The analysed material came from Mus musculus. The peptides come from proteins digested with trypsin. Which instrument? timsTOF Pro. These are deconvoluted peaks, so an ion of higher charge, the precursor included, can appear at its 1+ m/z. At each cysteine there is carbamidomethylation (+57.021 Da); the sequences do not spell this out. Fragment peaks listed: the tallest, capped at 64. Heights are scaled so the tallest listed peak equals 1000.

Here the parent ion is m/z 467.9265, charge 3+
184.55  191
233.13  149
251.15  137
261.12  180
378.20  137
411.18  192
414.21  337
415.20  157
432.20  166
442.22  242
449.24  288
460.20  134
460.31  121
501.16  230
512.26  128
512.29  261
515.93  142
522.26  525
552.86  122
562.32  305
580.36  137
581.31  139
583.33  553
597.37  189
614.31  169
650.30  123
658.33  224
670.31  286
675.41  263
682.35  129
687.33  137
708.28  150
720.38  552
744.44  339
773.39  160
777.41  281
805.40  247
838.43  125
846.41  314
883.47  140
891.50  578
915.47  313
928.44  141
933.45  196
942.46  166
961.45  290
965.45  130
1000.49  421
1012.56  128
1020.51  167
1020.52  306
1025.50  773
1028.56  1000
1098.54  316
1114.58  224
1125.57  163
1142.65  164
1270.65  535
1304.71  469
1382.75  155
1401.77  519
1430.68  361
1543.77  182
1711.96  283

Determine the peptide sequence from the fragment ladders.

The neutral mass is 1400.758 Da for the 3+ precursor at m/z 467.9265.

y series, C-terminal residue first, counted from water plus a proton (19.018):
y? 460.31: +441.29 = a stretch of undetermined residues
y? 597.37: +137.06 = H
y? 744.44: +147.07 = F
y? 891.50: +147.06 = F
y? 1028.56: +137.06 = H
y? 1304.71: +276.15 = tentatively L/I + Y, order unknown
Mass difference, last y ion to MH+: 97.05 = P

Reading from the N-terminal end, the b series starts at a proton (1.007):
b2 261.12: +260.11 = tentatively L/I + M(+15.99), or P + Y, order unknown
b? 658.33: +397.21 = a stretch of undetermined residues
b? 805.40: +147.07 = F
b? 942.46: +137.06 = H
Step from the final b ion to the whole peptide (MH+ - H2O): 441.29 = a stretch of undetermined residues

Between the cleavages of b 261.12 and y 1304.71, by the precursor mass: 163.06 = Y
Between the cleavages of b 261.12 and y 1028.56, by the precursor mass: 113.09 = L/I

What the steps support is PYLHFFH<441.29>; they leave the rest open. Each L may be isoleucine.

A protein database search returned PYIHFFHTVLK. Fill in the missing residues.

TVLK weighs 441.295, for the gap of 441.29.
Total: 1400.760 Da calculated, 1400.758 Da from the precursor.

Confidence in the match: very strong
Fragment assignments:
  460.31 y(4)
  597.37 y(5) +H
  744.44 y(6) +F
  891.50 y(7) +F
  1028.56 y(8) +H
  1304.71 y(10) +YI
  261.12 b(2) +PY
  658.33 b(5) +IHF
  805.40 b(6) +F
  942.46 b(7) +H
  522.26 b(8) 2+ +T
  562.32 y(9)-H2O 2+
  1025.50 b(8)-H2O
  233.13 a(2)
  777.41 a(6)
  1401.77 prec
  414.21 int YIH
  432.20 int HFF